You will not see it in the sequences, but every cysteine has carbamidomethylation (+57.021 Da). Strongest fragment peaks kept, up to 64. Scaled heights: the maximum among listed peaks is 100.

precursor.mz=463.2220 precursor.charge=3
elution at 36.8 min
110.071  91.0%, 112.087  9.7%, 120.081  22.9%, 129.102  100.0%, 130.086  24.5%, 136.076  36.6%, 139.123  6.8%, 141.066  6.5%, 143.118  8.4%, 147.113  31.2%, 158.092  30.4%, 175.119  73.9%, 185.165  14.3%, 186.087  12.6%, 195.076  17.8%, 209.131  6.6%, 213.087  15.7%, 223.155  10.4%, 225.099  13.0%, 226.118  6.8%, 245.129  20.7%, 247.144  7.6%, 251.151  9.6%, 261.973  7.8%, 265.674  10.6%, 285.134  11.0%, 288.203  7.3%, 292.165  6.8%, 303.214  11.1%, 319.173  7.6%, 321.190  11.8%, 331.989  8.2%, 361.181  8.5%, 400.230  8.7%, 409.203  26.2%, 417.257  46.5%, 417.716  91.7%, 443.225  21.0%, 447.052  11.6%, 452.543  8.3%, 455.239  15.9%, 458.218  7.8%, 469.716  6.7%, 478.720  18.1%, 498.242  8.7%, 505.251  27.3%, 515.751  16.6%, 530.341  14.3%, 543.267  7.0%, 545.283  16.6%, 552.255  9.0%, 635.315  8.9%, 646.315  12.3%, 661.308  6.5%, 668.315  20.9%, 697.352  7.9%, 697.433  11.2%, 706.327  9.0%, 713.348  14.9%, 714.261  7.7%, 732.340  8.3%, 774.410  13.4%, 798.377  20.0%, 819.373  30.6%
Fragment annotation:
175.119,y1
361.181,y3
498.242,y4
661.308,y5
732.340,y6
819.373,y7
478.720,y8^2+
552.255,y9^2+
186.087,b2
469.716,y8-H2O^2+
158.092,a2
455.239,AVFH internal
110.071,immonium H
112.087,immonium R-NH3
120.081,immonium F
136.076,immonium Y
ID: NAVFHSAYHGER (confident)
PTMs: none
Elemental formula: C61H86N20O18
Monoisotopic mass: 1386.6429 Da
Precursor error: +0.9 ppm
Backbone bonds with an ion: 9 of 11
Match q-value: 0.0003

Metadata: Proteolysis: trypsin. The peptide ions were fragmented by HCD; the mass spectrometer was Orbitrap Exploris 480.